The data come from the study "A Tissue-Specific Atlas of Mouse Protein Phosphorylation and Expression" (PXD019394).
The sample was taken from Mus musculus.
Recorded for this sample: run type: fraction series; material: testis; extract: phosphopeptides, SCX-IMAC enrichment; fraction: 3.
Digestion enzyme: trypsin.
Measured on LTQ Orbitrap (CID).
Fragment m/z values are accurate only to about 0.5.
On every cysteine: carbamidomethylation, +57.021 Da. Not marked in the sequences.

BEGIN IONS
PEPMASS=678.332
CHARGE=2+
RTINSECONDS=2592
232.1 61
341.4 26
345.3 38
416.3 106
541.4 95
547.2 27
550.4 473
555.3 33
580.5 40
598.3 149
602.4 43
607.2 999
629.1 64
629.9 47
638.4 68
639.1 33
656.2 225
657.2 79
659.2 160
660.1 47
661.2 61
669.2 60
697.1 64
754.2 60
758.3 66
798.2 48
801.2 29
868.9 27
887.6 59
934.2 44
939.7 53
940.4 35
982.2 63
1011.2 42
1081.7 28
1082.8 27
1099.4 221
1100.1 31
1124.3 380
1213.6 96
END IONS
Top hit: [Carbamyl]-VNPDEVGGEALGR
How sure: 0.90
Modified residues: carbamylation on the N-terminus; Theoretical neutral mass: 1354.6477 Da; Intensity explained: 72%; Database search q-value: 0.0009; Neutral mass: 1354.649 Da
Peak assignments: 232.1 [y2], 345.3 [y3], 416.3 [y4], 541.4 [y11-H2O^2], 550.4 [y11^2], 598.3 [b5 or y12-H2O^2], 607.2 [y12^2], 659.2 [y7], 660.1 [y7 iso1], 697.1 [b6], 754.2 [b7], 758.3 [y8], 940.4 [b9], 1011.2 [b10], 1099.4 [y11], 1124.3 [b11], 1213.6 [y12]